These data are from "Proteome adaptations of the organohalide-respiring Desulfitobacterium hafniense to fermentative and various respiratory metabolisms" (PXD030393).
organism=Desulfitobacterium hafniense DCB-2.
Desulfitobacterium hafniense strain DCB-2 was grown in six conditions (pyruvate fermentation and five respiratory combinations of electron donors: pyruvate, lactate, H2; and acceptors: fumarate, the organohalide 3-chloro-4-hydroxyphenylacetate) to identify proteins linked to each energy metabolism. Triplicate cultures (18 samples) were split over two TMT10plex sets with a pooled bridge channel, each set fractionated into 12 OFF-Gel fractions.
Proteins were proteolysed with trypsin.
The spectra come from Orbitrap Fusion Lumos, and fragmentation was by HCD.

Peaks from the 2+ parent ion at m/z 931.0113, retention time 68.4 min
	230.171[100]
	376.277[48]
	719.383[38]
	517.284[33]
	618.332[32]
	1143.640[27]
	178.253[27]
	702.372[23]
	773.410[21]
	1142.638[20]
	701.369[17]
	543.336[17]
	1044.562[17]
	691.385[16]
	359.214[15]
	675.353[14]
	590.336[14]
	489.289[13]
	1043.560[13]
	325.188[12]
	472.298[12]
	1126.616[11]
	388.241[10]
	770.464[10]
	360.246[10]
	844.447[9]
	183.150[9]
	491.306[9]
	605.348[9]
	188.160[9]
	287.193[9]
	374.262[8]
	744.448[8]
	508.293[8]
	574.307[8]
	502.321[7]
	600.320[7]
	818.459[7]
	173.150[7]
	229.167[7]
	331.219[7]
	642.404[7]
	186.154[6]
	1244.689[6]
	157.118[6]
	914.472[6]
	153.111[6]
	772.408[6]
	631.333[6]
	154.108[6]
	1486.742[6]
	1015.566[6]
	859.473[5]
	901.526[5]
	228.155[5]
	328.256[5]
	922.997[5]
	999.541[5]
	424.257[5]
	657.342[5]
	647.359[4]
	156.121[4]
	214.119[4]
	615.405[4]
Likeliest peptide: (tmt)-GTETTPINVNNDK(tmt)
Confidence in the match: 0.99
Mass error: +4.6 ppm; Bonds covered: 10 of 12; Residues the ladder does not order: P6-N8
Fragment annotation: 230.171 = cleaved tag; 287.193 = b1; 325.188 = PIN internal; 360.246 = a2; 376.277 = y1; 388.241 = b2; 424.257 = PINV internal; 489.289 = a3; 491.306 = y2; 517.284 = b3; 590.336 = a4; 600.320 = b4-H2O; 605.348 = y3; 618.332 = b4; 691.385 = a5; 701.369 = b5-H2O; 702.372 = y4-NH3; 719.383 = b5; 818.459 = y5; 1015.566 = a8; 1043.560 = b8; 1142.638 = b9; 1143.640 = b9 13C